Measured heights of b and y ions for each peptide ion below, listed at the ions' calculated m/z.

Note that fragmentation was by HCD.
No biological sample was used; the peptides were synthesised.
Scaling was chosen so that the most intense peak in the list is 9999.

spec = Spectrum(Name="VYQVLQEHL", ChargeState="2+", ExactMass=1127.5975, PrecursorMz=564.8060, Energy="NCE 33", mz=[132.102, 263.139, 269.161, 320.177, 391.198, 398.203, 490.266, 526.262, 639.346, 738.414, 866.473, 997.510, 1029.536], intensity=[1817, 4646, 9999, 808, 5756, 4140, 1413, 3940, 9594, 9896, 5454, 606, 2929], annotation=["y1", "b2", "y2", "y5++", "b3", "y3", "b4", "y4", "y5", "y6", "y7", "b8", "y8"])

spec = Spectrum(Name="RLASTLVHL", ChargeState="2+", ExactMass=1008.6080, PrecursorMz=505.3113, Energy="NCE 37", mz=[132.102, 269.161, 368.229, 428.262, 439.764, 529.309, 642.393, 741.462, 878.521], intensity=[200, 7299, 400, 200, 500, 2800, 7997, 9999, 100], annotation=["y1", "y2", "y3", "b4", "b8++", "b5", "b6", "b7", "b8"])

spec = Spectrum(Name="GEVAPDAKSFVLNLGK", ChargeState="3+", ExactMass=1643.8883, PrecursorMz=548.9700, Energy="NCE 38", mz=[147.113, 187.071, 204.134, 286.140, 317.218, 357.177, 431.261, 503.308, 538.827, 544.345, 596.340, 643.414, 644.867, 680.385, 790.482, 877.514, 1005.609, 1076.646, 1191.673, 1288.726], intensity=[1500, 9999, 4799, 3601, 2400, 300, 1999, 400, 800, 1899, 600, 800, 2500, 800, 700, 2199, 600, 500, 400, 200], annotation=["y1", "b2", "y2", "b3", "y3", "b4", "y4", "y9++", "y10++", "y5", "y11++", "y6", "y12++", "y13++", "y7", "y8", "y9", "y10", "y11", "y12"])

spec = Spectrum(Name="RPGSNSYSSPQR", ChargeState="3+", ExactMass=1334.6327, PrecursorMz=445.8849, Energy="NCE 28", mz=[175.119, 200.619, 244.135, 254.161, 287.651, 300.148, 303.178, 381.680, 398.215, 400.230, 425.196, 468.712, 487.262, 512.258, 574.294, 581.268, 599.290, 737.358, 762.353, 824.390, 849.385], intensity=[800, 1800, 600, 300, 200, 1000, 300, 400, 500, 6601, 1000, 200, 3899, 2300, 9999, 2500, 6601, 1100, 1300, 100, 600], annotation=["y1", "y3++", "y4++", "b2", "y5++", "b6++", "y2", "b7++", "b4", "y3", "b8++", "b9++", "y4", "b5", "y5", "b11++", "b6", "y6", "b7", "y7", "b8"])

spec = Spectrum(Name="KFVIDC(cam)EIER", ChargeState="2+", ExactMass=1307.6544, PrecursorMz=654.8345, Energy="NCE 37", mz=[175.119, 276.171, 304.162, 375.239, 417.246, 488.323, 546.288, 706.319, 821.346, 892.423, 934.430, 1033.498, 1180.567], intensity=[4252, 1500, 625, 1500, 1750, 375, 625, 9004, 6001, 250, 8626, 9999, 6751], annotation=["y1", "b2", "y2", "b3", "y3", "b4", "y4", "y5", "y6", "b7", "y7", "y8", "y9"])

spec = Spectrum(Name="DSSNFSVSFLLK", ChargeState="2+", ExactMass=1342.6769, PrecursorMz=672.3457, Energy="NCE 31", mz=[147.113, 203.066, 260.197, 290.098, 373.281, 404.141, 470.779, 520.349, 551.210, 607.381, 638.242, 706.450, 737.310, 793.482, 940.550, 1054.593, 1141.625], intensity=[2700, 2800, 2600, 400, 1500, 1000, 100, 1400, 1600, 6801, 200, 3899, 200, 9999, 6000, 1999, 1200], annotation=["y1", "b2", "y2", "b3", "y3", "b4", "y8++", "y4", "b5", "y5", "b6", "y6", "b7", "y7", "y8", "y9", "y10"])

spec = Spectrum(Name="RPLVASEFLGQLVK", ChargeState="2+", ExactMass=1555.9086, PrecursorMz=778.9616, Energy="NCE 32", mz=[147.113, 246.181, 359.265, 367.245, 377.216, 450.751, 466.314, 487.324, 507.293, 535.803, 537.351, 599.833, 624.383, 656.375, 657.429, 753.425, 804.498, 900.494, 1013.578, 1070.599, 1091.609, 1190.678, 1198.658, 1311.742, 1400.815, 1410.810], intensity=[5200, 5000, 2400, 500, 500, 3100, 900, 500, 5400, 2400, 1000, 4099, 400, 2500, 600, 3601, 500, 8100, 4099, 4399, 400, 300, 9999, 5200, 1100, 2900], annotation=["y1", "y2", "y3", "b3", "b7++", "b8++", "b4", "y4", "b9++", "b10++", "b5", "b11++", "b6", "b12++", "y6", "b7", "y7", "b8", "b9", "b10", "y10", "y11", "b11", "b12", "y13", "b13"])

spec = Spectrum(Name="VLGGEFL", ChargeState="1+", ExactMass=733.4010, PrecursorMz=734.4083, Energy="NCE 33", mz=[132.102, 213.160, 270.181, 279.170, 327.203, 456.245, 522.256, 603.314, 635.340], intensity=[1400, 5200, 1200, 9999, 2800, 3501, 600, 1200, 800], annotation=["y1", "b2", "b3", "y2", "b4", "b5", "y5", "b6", "y6"])

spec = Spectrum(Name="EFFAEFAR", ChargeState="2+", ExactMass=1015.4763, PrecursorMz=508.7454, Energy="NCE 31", mz=[175.119, 246.156, 277.118, 297.156, 370.690, 393.224, 424.187, 495.224, 522.267, 593.304, 740.373, 887.441], intensity=[2099, 900, 1999, 100, 600, 4499, 300, 200, 7001, 9999, 8398, 300], annotation=["y1", "y2", "b2", "y5++", "y6++", "y3", "b3", "b4", "y4", "y5", "y6", "y7"])

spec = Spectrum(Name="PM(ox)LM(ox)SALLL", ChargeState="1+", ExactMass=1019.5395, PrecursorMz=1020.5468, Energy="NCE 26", mz=[245.095, 358.180, 505.215, 592.247, 663.284, 776.368, 889.452], intensity=[1000, 1400, 3999, 1400, 4299, 8700, 9999], annotation=["b2", "b3", "b4", "b5", "b6", "b7", "b8"])

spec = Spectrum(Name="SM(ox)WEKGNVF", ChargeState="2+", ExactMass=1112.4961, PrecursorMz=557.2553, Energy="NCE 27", mz=[166.086, 235.075, 265.155, 421.154, 425.182, 440.222, 474.716, 513.739, 550.197, 564.314, 678.292, 693.357, 735.313, 849.356, 879.436, 948.424], intensity=[7499, 4699, 1300, 700, 2500, 200, 1999, 400, 900, 1600, 200, 1700, 400, 8500, 9999, 5297], annotation=["y1", "b2", "y2", "b3", "b7++", "y7++", "b8++", "y8++", "b4", "y5", "b5", "y6", "b6", "b7", "y7", "b8"])

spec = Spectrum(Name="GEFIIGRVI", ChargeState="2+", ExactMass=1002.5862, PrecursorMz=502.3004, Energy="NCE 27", mz=[132.102, 187.071, 334.140, 335.734, 387.271, 409.268, 444.293, 447.224, 557.377, 560.308, 670.461, 773.430, 817.529, 872.499], intensity=[500, 1899, 4199, 200, 200, 200, 5097, 1500, 9999, 200, 3798, 400, 2199, 500], annotation=["y1", "b2", "b3", "y6++", "y3", "y7++", "y4", "b4", "y5", "b5", "y6", "b7", "y7", "b8"])

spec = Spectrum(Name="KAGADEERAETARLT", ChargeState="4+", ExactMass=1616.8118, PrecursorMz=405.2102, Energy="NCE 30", mz=[120.066, 200.139, 257.161, 328.198, 389.251, 443.225, 459.262, 460.288, 464.728, 523.783, 529.249, 561.336, 572.267, 588.304, 645.818, 690.378, 761.415], intensity=[8309, 1231, 3076, 5845, 4308, 7231, 4000, 9999, 1538, 9383, 2616, 5999, 923, 5694, 1538, 1538, 1077], annotation=["y1", "b2", "b3", "b4", "y3", "b5", "y8++", "y4", "b9++", "y9++", "b10++", "y5", "b6", "y10++", "y11++", "y6", "y7"])